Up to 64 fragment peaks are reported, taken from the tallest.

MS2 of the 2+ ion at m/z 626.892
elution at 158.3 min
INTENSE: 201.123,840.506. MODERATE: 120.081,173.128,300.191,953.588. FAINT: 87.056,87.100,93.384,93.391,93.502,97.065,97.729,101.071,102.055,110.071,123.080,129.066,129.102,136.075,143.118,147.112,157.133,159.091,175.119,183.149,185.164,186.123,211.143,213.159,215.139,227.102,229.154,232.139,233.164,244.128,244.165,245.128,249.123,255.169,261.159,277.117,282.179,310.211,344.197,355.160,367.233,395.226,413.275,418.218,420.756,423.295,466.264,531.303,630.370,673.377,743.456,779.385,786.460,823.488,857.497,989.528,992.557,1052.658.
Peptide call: SLVLPIVLWGR
Estimated confidence: very strong, 99%
Formula: C61H101N15O13 | Intensity explained: 71% | Bond coverage: 9 of 10 | From protein: WD repeat-containing protein 7 (Wdr7, Q920I9) | Taxon: Mus musculus | Observed mass: 1251.769 Da
Ion assignments: 159.091 immonium W, 173.128 a2, 175.119 y1, 183.149 internal-LP-CO, 185.164 internal-LV-CO, 201.123 b2, 211.143 internal-LP, 213.159 internal-LV, 232.139 y2, 282.179 b3-H2O, 300.191 b3, 310.211 internal-VLP, 413.275 b4, 418.218 y3, 420.756 y7^2, 423.295 internal-LVLP, 531.303 y4, 630.370 y5, 743.456 y6, 840.506 y7, 953.588 y8, 1052.658 y9

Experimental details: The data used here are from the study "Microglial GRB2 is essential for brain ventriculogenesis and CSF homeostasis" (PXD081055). The sample was prepared from Mus musculus. The study asks how loss of the adaptor protein GRB2 in microglia affects brain development and cerebrospinal fluid homeostasis. Whole brains from control (Grb2 fl/fl) mice and hydrocephalic mice with microglia-specific Grb2 deletion (Cx3cr1-Cre Grb2 fl/fl) were compared by label-free proteomics. Experimental condition: material: whole brain; genotype: microglia-specific Grb2 knockout (Cx3cr1-Cre Grb2 fl/fl); health: hydrocephalus. The proteins underwent trypsin digestion. Which instrument and fragmentation? Q Exactive Plus and HCD.